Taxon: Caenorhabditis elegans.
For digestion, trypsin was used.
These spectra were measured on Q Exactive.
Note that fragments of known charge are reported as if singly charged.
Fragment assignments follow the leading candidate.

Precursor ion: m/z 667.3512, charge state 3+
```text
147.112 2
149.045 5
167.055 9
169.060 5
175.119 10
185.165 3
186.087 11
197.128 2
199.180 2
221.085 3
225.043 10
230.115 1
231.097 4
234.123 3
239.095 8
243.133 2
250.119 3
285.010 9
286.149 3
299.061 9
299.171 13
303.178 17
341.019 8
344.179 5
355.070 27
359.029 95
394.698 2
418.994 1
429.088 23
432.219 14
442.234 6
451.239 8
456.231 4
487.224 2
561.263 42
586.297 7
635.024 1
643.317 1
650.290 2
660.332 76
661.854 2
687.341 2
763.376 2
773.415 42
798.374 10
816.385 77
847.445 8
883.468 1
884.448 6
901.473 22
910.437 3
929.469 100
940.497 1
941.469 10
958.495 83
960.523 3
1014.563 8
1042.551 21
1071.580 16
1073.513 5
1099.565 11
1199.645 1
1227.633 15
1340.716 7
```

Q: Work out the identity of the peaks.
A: y1 at 175.119, y2 at 303.178, y3 at 432.219, y4 at 561.263, y5 at 660.332, y6 at 773.415, y7 at 901.473, y7^2+ at 451.239, y8 at 958.495, y9 at 1071.580, b4 at 487.224, b5 at 586.297, b6 at 687.341, b7 at 816.385, b8 at 929.469, b9 at 1042.551, b10 at 1099.565, b11 at 1227.633, b12 at 1340.716, y2-NH3 at 286.149, y7-H2O at 883.468, y7-NH3 at 884.448, y7-H2O^2+ at 442.234, y8-NH3 at 941.469, b7-H2O at 798.374, b8-H2O^2+ at 456.231, b12-H2O^2+ at 661.854, a9 at 1014.563, a11 at 1199.645, internal-GQ at 186.087, internal-TE at 231.097, internal-EL at 243.133, internal-IGQ at 299.171, internal-TEL at 344.179

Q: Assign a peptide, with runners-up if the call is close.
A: SRDQVTELIGQLVEEQR (99%)